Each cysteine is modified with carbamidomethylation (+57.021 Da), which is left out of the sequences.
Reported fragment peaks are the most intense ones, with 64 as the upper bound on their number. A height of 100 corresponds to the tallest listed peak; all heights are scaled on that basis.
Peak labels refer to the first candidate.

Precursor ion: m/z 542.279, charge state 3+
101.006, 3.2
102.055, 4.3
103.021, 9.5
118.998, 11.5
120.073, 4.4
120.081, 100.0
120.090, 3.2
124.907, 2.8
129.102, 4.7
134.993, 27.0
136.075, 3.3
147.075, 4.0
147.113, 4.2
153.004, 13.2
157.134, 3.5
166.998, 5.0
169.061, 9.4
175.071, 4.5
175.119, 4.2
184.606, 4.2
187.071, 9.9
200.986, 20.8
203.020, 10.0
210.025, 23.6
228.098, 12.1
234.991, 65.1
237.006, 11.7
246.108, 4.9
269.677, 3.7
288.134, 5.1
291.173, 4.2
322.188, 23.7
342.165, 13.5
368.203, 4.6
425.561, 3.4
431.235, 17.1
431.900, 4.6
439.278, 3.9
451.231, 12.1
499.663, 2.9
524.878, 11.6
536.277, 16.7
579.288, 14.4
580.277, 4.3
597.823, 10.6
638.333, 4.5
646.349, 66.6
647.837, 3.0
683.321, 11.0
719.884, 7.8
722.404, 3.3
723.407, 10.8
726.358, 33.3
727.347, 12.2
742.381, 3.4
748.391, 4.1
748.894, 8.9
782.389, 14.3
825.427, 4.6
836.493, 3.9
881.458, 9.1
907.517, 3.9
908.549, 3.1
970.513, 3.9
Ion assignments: a1 102.06, Imm-F 120.08, b2-H2O 169.06, y1 175.12, b2 187.07, y2 322.19, b6-H2O 2+ 342.17, int. PNR 368.20, y10 3+ 431.24, y3 451.23, p-H2O 3+ 536.28, y4 579.29, y9 2+ 597.82, y10 2+ 646.35, b6-H2O 683.32, y11 2+ 719.88, y5 726.36, y12 2+ 748.39, b7-H2O 782.39, y6 825.43, b8-H2O 881.46
Candidate: Q[+0.9840]GFPNRVVFQEFR
Assignment confidence: secure
Lower-ranked matches: nothing close
PTMs: deamidation on Q1
Molecular formula: C75H109N21O20
Share of listed intensity explained: 52%
Protein match: Myosin-9 (MYH9, P35579)
Protein positions: 706-718
Species: Homo sapiens
Measured neutral mass: 1623.815 Da

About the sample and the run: Organism of origin: Homo sapiens. Adenoviral p130Cas WT/15F overexpression in HUVECs, anti-p130Cas or IgG immunoprecipitation, on-bead trypsin elution, C18 StageTip; nanoLC (40 min C18 gradient) Q Exactive positive DDA top12, MaxQuant label-free quantification. Sample conditions: strain: HUVEC; material: endothelial cell lysate immunoprecipitate; genotype: p130Cas 15F mutant overexpression; treatment: untreated; time: 0 min; extract: p130Cas IP; method: nanoLC-MS/MS Q Exactive, label-free DDA. Protein cleavage by trypsin. Fragmentation was done with HCD.